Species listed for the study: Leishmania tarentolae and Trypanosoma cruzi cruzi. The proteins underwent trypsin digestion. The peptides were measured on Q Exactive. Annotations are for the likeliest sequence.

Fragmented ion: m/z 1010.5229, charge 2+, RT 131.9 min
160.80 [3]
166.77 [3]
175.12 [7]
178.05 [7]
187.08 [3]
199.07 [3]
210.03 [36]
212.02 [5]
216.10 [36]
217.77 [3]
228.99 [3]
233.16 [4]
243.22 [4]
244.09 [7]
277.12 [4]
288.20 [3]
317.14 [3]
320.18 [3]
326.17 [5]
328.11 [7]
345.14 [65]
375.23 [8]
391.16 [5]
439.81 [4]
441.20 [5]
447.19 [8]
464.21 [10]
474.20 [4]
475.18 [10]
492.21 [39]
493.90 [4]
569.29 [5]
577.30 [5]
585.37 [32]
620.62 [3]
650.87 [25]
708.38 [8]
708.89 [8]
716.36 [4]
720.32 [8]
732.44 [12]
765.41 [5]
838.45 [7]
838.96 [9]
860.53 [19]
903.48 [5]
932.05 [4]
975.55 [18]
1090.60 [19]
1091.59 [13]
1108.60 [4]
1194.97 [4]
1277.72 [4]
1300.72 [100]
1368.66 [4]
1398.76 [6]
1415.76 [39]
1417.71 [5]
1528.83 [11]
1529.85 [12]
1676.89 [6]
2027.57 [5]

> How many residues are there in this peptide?
17 residues in total.

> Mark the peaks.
{"175.12": "y1", "288.20": "y2", "375.23": "y3", "585.37": "y5", "732.44": "y6", "860.53": "y7", "975.55": "y8", "1300.72": "y11", "650.87": "y11++", "1415.76": "y12", "708.38": "y12++", "1528.83": "y13", "838.45": "y14++", "216.10": "b2", "345.14": "b3", "492.21": "b4", "720.32": "b6", "199.07": "b2-NH3", "328.11": "b3-NH3", "474.20": "b4-H2O", "475.18": "b4-NH3", "317.14": "a3", "464.21": "a4", "244.09": "internal NE", "277.12": "internal EF", "326.17": "internal IDP", "391.16": "internal NEF", "716.36": "internal PIDDKF", "708.89": "y12++ M+1", "838.96": "y14++ M+1"}

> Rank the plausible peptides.
TNEFIDPIDDKFPLSIR (confident, 99%)

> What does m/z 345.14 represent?
mz=345.14; ion=b3; description=the first 3 residues (TNE), charge 1+

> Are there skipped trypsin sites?
missed=1; after K11.

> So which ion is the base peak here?
At m/z 1300.72 the ion is y11, which denotes the last 11 residues (PIDDKFPLSIR), charge 1+.

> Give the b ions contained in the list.
b2, b3, b4 and b6.